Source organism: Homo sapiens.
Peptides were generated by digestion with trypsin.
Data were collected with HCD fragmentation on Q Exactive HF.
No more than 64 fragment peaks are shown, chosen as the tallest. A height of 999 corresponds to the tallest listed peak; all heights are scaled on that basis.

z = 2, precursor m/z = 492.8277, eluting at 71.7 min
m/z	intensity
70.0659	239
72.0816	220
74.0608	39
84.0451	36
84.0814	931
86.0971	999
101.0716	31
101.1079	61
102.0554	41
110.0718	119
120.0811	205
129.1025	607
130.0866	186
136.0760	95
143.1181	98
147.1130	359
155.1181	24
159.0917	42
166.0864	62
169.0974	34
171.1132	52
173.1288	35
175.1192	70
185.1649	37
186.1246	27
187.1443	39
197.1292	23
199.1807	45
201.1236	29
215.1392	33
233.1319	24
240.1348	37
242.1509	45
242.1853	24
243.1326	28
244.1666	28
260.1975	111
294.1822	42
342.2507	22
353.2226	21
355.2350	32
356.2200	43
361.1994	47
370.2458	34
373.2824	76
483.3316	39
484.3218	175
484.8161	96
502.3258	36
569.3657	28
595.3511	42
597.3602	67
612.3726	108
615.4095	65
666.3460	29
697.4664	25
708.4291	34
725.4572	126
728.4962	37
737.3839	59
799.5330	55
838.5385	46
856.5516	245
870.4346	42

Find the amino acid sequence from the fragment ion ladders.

From precursor m/z 492.8277 and charge 2+, the neutral mass comes to 983.641 Da.

Stepping through the y ions from the C-terminus, beginning from water plus a proton (19.018):
y1 147.1130: +128.0952 = K
y2 260.1975: +113.0845 = L/I
y3 373.2824: +113.0849 = L/I
y4 502.3258: +129.0434 = E
y5 615.4095: +113.0837 = L/I
y6 728.4962: +113.0867 = L/I
y7 799.5330: +71.0368 = A
y8 856.5516: +57.0186 = G
The gap from the last y ion to the whole peptide (MH+) is 128.10, which corresponds to K

Reading from the N-terminal end, the b series starts at a proton (1.007):
b2 186.1246: +185.1173 = a gap that may be G + K (this step gives no order)
b4 370.2458: +184.1212 = a gap that may be A + L/I (this step gives no order)
b5 483.3316: +113.0858 = L/I
b6 612.3726: +129.0410 = E
b7 725.4572: +113.0846 = L/I
b8 838.5385: +113.0813 = L/I
From the final b ion to the whole peptide (MH+ minus water): 128.10 = K

The matching peptide is KGALLELLK; 983.638 Da is its calculated mass. Telling L from I takes more than these masses.

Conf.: 0.99
Peak assignments:
- 84.05: immonium E-H2O
- 84.08: immonium K-NH3
- 86.10: immonium L/I
- 101.11: a1
- 102.06: immonium E
- 129.10: y1-H2O
- 130.09: y1-NH3
- 147.11: y1
- 169.10: b2-NH3
- 186.12: b2
- 215.14: LE-CO internal
- 240.13: b3-NH3
- 242.15: GAL internal
- 242.19: y2-H2O
- 243.13: LE internal
- 260.20: y2
- 342.25: a4
- 353.22: b4-NH3
- 355.24: GALL internal
- 356.22: LLE internal
- 370.25: b4
- 373.28: y3
- 483.33: b5
- 502.33: y4
- 595.35: b6-NH3
- 612.37: b6
- 615.41: y5
- 697.47: a7
- 708.43: b7-NH3
- 725.46: b7
- 728.50: y6
- 799.53: y7
- 838.54: b8
- 856.55: y8